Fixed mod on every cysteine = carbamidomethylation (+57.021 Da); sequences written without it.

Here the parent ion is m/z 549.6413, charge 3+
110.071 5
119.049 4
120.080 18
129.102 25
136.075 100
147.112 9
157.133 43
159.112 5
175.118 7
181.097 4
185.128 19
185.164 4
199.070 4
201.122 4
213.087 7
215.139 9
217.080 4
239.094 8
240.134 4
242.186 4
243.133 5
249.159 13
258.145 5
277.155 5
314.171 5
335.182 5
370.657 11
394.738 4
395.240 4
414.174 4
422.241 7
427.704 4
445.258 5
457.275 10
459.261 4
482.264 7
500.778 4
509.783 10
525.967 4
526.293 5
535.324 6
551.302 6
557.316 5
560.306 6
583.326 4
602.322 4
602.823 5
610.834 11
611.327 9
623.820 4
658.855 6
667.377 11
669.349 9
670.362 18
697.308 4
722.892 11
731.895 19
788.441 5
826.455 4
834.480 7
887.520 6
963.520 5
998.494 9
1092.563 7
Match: ALELKEEGNKLFQK
Confidence in the match: 99%
Modifications: none
Molecular formula: C74H123N19O23
Theoretical neutral mass: 1645.9039 Da
Precursor mass error: -1.1 ppm
Order taken from the database: G8-K10, F12-Q13
Fragment annotation: Imm-F = 120.080; y1-H2O = 129.102; y1 = 147.112; a2 = 157.133; b2 = 185.128; y2-NH3 = 258.145; b3 = 314.171; y3 = 422.241; y8 2+ = 482.264; y4 = 535.324; y10-NH3 2+ = 602.322; y10-NH3 2+ M+1 = 602.823; y10 2+ = 610.834; y11-NH3 2+ = 658.855; y11 2+ = 667.377; y12-H2O 2+ = 722.892; y12 2+ = 731.895; y13 2+ = 788.441; y7 = 834.480; y8 = 963.520; y9 = 1092.563

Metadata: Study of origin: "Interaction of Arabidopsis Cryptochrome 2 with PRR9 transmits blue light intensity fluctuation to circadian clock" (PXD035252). Organism of origin: Arabidopsis thaliana. Sample details: genotype: PRR9:PRR9-GFP transgenic; material: seedlings; treatment: blue light 40 µmol m-2 s-1; time: 5 h blue light from ZT0 (ZT5); medium: MS medium with 3% sucrose; extract: GFP-Trap immunoprecipitation of PRR9-GFP, on-bead trypsin digest. The protease here was trypsin. Setup: Orbitrap Fusion Lumos, HCD.